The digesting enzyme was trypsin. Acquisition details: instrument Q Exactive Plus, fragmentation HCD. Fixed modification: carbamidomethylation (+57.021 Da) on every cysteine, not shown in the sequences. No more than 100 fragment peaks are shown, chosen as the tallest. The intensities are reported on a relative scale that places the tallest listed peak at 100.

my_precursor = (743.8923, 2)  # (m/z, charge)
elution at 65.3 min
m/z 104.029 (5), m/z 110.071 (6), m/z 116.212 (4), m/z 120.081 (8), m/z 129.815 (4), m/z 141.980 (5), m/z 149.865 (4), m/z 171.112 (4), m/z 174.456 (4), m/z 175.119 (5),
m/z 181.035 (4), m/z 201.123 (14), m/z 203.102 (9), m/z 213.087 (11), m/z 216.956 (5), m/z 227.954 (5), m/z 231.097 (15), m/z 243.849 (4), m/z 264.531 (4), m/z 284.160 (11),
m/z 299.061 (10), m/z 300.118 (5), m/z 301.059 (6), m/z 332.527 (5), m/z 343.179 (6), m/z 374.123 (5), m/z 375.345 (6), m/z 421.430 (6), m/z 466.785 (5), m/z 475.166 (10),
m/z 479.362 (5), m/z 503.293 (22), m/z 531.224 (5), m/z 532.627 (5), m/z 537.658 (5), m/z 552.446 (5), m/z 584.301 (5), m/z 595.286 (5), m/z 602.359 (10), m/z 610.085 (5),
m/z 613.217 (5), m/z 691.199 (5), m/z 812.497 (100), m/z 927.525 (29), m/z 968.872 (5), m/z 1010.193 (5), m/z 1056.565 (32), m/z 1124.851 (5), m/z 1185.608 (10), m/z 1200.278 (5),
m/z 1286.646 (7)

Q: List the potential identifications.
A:
1. LSTEEDPLVQSLR (99%)

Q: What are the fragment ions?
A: 175.119 (y1 +R), 503.293 (y4 +QSL), 602.359 (y5 +V), 812.497 (y7 +PL), 927.525 (y8 +D), 1056.565 (y9 +E), 1185.608 (y10 +E), 1286.646 (y11 +T), 201.123 (b2 +LS), 584.301 (y10-H2O++), 284.160 (b3-H2O), 203.102 (internal TE-CO), 213.087 (internal DP), 231.097 (internal TE), 475.166 (internal TEED)

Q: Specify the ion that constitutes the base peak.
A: The peak at m/z 812.497 is the ion y7, which here means the last 7 residues (PLVQSLR), charge 1+.

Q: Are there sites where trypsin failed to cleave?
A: The peptide contains none.